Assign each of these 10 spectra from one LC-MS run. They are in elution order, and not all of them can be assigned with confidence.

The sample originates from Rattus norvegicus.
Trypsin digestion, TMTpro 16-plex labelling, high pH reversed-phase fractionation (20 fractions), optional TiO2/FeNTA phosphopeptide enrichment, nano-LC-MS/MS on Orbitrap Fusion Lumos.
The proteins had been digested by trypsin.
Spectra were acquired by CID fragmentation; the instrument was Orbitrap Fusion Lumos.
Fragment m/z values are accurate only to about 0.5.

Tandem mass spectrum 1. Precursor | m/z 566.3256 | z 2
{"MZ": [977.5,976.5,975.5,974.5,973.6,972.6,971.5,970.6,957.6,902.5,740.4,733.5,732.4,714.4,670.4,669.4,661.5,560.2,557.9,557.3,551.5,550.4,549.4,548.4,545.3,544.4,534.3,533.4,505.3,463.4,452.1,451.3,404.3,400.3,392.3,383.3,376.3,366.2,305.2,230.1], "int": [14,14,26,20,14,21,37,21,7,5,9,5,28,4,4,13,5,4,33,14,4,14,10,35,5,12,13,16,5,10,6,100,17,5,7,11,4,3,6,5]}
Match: (+304.21)-SAPTAPQR, good
Bond coverage: 5 of 7; Protein match: Cappuccino homolog (Mouse) (Bloc1s4, A6IJX8)
What each peak is:
mz,ion
400.3,y(3)
669.4,y(6)
740.4,y(7)
392.3,b(1)
463.4,b(2)
661.5,b(4)
732.4,b(5)
957.6,b(7)
383.3,y(3)-17
714.4,b(5)-18
557.3,precursor-18(2+)
670.4,y(6) M+1
733.5,b(5) M+1

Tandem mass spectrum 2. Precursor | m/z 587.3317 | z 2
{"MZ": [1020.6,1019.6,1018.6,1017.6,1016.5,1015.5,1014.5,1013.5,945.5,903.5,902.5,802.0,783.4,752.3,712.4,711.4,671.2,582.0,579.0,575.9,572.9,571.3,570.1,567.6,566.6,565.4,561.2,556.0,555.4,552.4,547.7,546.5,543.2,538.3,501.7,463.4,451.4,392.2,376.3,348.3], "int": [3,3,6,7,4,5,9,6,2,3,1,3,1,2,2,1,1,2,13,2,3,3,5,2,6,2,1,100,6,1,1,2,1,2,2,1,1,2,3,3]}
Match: (+304.21)-SAPSSPAPR, tentative
What each peak is: none

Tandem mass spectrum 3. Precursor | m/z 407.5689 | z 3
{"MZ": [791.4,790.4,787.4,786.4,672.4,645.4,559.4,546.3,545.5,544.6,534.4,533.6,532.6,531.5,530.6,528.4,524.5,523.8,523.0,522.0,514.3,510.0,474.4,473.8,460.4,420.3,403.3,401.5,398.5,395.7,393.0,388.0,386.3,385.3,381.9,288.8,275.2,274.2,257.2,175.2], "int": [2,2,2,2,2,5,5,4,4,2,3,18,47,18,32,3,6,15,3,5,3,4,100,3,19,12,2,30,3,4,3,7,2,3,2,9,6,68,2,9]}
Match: (+304.21)-DRLEEVR, good
Bond coverage: 5 of 6
What each peak is:
mz,ion
175.2,y(1)
274.2,y(2)
403.3,y(3)
645.4,y(5)
401.5,y(6)(2+)
420.3,b(1)
288.8,b(2)(2+)
474.4,b(5)(2+)
523.8,b(6)(2+)
385.3,y(3)-18
559.4,b(2)-17

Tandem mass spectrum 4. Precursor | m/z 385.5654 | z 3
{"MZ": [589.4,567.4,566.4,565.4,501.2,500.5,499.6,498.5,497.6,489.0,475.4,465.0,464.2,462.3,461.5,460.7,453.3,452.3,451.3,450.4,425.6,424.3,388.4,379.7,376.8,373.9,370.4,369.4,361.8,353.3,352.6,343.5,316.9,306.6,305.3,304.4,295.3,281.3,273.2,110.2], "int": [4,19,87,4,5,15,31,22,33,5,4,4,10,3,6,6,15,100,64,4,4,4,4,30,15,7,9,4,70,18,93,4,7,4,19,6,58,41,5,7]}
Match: no peptide assigned

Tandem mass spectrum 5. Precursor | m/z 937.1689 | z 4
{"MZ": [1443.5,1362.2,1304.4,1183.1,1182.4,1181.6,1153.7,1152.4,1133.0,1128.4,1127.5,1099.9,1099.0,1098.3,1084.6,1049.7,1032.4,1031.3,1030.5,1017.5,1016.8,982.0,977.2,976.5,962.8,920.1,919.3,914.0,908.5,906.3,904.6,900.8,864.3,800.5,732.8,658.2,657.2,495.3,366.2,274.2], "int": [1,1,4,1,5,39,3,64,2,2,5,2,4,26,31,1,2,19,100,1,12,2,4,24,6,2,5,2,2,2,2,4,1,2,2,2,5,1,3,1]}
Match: not identified

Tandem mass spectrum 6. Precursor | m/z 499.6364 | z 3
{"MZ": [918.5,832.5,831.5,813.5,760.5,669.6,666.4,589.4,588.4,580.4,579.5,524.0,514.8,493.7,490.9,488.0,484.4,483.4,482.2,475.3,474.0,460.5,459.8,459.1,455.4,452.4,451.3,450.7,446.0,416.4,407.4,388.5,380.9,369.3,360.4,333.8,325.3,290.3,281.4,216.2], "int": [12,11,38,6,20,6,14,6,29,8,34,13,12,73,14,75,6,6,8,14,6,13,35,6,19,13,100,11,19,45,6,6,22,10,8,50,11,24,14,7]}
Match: (+304.21)-GEGAIVSQK(+304.21), fair or (+304.21)-PLSSAASQK(+304.21), speculative
More than one sequence is compatible with the scan.
What each peak is, taking the likeliest candidate:
mz,ion
451.3,y(1)
579.5,y(2)
290.3,y(2)(2+)
666.4,y(3)
333.8,y(3)(2+)
475.3,y(6)(2+)
831.5,b(6)
416.4,b(6)(2+)
918.5,b(7)
459.8,b(7)(2+)
524.0,b(8)(2+)
813.5,b(6)-18
407.4,b(6)-18(2+)
514.8,b(8)-18(2+)
493.7,precursor-18(3+)
452.4,y(1) M+1
580.4,y(2) M+1
832.5,b(6) M+1

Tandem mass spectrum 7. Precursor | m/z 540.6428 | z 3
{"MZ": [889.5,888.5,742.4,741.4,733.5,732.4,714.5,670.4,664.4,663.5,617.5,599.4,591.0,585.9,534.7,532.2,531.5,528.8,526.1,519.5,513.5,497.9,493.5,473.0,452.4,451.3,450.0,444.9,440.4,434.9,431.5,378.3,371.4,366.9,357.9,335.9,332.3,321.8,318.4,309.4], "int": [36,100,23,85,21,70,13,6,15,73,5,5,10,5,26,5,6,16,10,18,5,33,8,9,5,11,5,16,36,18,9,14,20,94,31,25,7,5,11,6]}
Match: unassigned

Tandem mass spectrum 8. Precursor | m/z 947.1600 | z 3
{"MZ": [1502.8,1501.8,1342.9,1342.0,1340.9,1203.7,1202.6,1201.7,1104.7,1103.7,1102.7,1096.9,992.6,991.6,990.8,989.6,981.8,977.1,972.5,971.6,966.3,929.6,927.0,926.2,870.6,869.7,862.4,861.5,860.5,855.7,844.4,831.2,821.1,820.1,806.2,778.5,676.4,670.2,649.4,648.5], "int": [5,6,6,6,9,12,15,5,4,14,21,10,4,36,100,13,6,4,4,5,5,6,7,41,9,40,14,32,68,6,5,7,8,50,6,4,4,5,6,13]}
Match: none found

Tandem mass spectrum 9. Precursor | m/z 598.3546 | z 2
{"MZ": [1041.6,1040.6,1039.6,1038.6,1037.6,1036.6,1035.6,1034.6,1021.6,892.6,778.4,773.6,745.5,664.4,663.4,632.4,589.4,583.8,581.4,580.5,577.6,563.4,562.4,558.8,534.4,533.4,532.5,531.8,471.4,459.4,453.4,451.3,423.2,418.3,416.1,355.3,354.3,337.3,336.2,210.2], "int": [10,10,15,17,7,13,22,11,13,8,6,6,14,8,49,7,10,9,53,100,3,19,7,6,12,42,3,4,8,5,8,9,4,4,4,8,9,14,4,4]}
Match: (+304.21)-LDVLFER, good
Bond coverage: 6 of 6; Protein match: Collagen alpha-1(XXVIII) chain (Col28a1, D3ZN64)
What each peak is:
mz,ion
451.3,y(3)
663.4,y(5)
778.4,y(6)
418.3,b(1)
533.4,b(2)
632.4,b(3)
745.5,b(4)
892.6,b(5)
1021.6,b(6)
589.4,precursor-18(2+)
534.4,b(2) M+1
664.4,y(5) M+1

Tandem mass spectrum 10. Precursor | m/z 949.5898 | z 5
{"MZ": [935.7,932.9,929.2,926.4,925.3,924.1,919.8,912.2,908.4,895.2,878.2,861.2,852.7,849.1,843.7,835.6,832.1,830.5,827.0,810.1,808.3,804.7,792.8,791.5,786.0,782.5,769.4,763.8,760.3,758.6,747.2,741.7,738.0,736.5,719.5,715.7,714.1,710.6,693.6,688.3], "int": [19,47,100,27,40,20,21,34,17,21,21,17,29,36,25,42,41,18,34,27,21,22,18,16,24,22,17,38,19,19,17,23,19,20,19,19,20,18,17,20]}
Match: unknown